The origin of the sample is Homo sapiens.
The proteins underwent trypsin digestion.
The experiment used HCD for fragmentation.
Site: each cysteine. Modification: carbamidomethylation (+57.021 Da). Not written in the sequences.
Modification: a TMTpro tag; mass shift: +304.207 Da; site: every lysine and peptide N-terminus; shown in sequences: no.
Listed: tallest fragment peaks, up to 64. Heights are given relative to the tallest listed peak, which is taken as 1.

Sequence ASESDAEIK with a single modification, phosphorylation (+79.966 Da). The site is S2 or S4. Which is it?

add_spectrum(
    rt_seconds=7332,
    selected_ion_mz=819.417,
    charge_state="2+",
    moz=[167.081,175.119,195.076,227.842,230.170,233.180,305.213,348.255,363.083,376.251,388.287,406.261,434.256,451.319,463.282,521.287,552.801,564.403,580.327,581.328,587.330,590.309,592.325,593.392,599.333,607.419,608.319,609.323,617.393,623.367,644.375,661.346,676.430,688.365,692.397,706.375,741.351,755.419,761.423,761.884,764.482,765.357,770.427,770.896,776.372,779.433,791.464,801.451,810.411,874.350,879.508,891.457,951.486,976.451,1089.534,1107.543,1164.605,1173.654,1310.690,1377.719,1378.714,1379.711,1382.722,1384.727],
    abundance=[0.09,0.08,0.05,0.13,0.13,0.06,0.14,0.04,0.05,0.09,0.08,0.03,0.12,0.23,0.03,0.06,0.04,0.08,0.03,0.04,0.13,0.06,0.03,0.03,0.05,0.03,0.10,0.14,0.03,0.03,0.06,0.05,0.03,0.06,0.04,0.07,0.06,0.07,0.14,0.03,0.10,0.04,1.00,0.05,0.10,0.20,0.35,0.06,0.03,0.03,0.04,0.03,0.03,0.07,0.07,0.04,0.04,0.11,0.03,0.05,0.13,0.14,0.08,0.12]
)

It is S4, and not S2, that fits b2 at 463.282 and b3 at 592.325. Modified at S4: ASES[+79.9663]DAEIK.

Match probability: 0.99
What each peak is:
| m/z | ion |
|---|---|
| 305.213 | cleaved tag |
| 348.255 | a1 |
| 376.251 | b1 |
| 451.319 | y1 |
| 463.282 | b2 |
| 564.403 | y2 |
| 592.325 | b3 |
| 661.346 | b4-H3PO4 |
| 764.482 | y4 |
| 770.427 | parent-H3PO4²⁺ |
| 776.372 | b5-H3PO4 |
| 810.411 | parent-H2O²⁺ |
| 874.350 | b5 |
| 879.508 | y5 |
| 976.451 | b7-H3PO4 |
| 1089.534 | b8-H3PO4 |
| 1164.605 | y8-H3PO4 |